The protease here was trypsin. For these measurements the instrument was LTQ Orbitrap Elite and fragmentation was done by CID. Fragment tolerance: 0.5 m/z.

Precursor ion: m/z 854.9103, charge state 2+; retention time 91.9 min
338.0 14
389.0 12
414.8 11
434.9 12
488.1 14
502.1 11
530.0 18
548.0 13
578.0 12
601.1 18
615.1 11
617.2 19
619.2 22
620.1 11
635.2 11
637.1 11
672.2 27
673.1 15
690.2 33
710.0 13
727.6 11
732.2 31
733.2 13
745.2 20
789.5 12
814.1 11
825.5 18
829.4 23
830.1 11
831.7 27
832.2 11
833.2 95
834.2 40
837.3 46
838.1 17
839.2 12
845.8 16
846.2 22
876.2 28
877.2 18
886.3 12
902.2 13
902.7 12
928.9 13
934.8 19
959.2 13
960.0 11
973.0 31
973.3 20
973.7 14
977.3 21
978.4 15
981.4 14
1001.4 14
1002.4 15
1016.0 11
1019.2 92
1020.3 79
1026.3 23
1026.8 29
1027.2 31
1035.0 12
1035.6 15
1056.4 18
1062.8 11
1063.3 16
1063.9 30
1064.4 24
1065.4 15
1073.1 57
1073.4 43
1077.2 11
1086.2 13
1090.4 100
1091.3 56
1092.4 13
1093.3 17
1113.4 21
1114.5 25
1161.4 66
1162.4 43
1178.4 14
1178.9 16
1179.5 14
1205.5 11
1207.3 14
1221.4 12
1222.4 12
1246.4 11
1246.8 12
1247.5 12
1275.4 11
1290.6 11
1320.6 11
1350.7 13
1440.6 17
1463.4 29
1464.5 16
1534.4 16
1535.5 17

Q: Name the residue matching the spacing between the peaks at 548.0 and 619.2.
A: That is a gap of 71.2, so it matches alanine (A) (residue mass 71.0).

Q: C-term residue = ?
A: Arginine (R).

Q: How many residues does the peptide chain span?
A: It has 15 residues.

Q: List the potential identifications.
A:
1. SFAEIAAWTDEEIAR - almost certain, 99%

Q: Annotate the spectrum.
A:
mz,ion
434.9,b4
488.1,y4
530.0,b5-H2O
548.0,b5
601.1,b6-H2O
617.2,y5
619.2,b6
620.1,b6 isotope
672.2,b7-H2O
673.1,b7-H2O isotope
690.2,b7
732.2,y6
733.2,y6 isotope
833.2,y7
834.2,y7 isotope
845.8,precursor-H2O 2+
876.2,b8
877.2,b8 isotope
959.2,b9-H2O
977.3,b9
978.4,b9 isotope
1019.2,y8
1073.4,y9-NH3
1090.4,y9
1091.3,y9 isotope
1161.4,y10
1162.4,y10 isotope
1221.4,b11
1463.4,b13
1464.5,b13 isotope

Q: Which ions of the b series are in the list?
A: b4, b5, b6, b7, b8, b9, b11 and b13.

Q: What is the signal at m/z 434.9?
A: At m/z 434.9 the ion is b4, which denotes the first 4 residues (SFAE), charge 1+.

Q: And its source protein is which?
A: 5' DNA nuclease (HFO42_25260, A0AAJ1ELA7, Rhizobium leguminosarum), residues 193 to 207; it is shared, with other genes numbering 7.

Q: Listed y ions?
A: y4, y5, y6, y7, y8, y9 and y10.